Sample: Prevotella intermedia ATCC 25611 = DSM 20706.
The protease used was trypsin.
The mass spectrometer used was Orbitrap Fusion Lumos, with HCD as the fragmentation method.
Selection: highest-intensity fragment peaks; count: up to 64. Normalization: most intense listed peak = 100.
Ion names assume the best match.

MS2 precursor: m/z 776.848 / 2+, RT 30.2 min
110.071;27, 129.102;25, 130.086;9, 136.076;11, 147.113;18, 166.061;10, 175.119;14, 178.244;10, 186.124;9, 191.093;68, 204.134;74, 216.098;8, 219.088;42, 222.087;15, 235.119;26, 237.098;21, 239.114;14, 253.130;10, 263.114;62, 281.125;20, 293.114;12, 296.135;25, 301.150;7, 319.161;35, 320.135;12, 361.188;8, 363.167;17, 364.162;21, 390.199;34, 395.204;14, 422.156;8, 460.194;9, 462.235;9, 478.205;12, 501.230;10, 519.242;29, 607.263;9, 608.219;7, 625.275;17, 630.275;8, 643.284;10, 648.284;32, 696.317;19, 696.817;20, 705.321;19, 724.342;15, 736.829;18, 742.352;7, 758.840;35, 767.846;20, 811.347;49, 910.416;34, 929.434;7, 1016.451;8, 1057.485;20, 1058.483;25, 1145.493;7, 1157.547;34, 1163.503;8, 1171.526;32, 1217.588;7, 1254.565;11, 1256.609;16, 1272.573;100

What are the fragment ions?
y(1) (147.11); y(2) (204.13); y(3) (319.16); y(4) (390.20); y(5) (519.24); y(6) (648.28); y(7) (811.35); y(8) (910.42); y(9) (1057.49); y(10) (1171.53); y(11) (1272.57); y(12)^2 (705.32); b(2) (281.13); b(5) (643.28); b(6) (742.35); b(9) (1163.50); y(1)-H2O (129.10); y(1)-NH3 (130.09); y(2)-H2O (186.12); y(3)-H2O (301.15); y(5)-H2O (501.23); y(6)-H2O (630.28); y(11)-H2O (1254.57); y(12)-H2O^2 (696.32); b(2)-H2O (263.11); b(3)-H2O (364.16); b(4)-H2O (478.21); b(5)-H2O (625.28); b(6)-H2O (724.34); b(6)-NH3^2 (363.17); b(8)-H2O (1016.45); b(9)-H2O (1145.49); a(2) (253.13); p-H2O^2 (767.85); int TN (216.10); int HT (239.11); int YE (293.11); int NFV (361.19); int YEE (422.16); int TNFV (462.24); imm. H (110.07); imm. Y (136.08); y(12)-H2O^2+i (696.82); y(9)+i (1058.48)

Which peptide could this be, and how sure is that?
(ac)-THTNFVYEEADGK
Confidence: highly likely, 90%

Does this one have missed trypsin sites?
The peptide contains none.

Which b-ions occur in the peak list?
b2, b5, b6 and b9.